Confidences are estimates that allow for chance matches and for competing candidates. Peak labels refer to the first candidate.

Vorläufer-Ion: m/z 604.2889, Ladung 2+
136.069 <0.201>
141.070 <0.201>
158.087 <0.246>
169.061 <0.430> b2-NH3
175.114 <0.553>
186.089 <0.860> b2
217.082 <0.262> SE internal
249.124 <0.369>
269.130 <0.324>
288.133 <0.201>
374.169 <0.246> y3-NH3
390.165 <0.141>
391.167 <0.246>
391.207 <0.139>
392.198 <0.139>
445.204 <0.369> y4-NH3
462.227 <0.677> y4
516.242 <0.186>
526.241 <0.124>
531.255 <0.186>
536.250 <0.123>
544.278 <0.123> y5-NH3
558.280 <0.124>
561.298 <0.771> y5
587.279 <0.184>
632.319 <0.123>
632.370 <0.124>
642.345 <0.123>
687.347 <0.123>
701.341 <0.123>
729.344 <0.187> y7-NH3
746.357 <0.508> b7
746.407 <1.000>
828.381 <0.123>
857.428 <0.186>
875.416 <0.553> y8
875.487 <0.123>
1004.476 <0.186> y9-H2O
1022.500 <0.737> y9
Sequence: GQFENAVASER
Confidence in the match: 90%
Mods: none
Elemental formula: C50H78N16O19
Theoretical neutral mass: 1206.5629 Da
Cleavages seen: 4 of 10
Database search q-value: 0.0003
Observed mass: 1206.563 Da
Order taken from the database: G1-Q2, E4-A6, A8-R11

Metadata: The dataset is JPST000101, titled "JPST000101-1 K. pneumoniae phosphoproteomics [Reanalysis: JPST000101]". Origin (species): Klebsiella pneumoniae. Sample conditions: extract: phosphopeptide enrichment. Protease used: trypsin. Data acquired on TripleTOF 5600.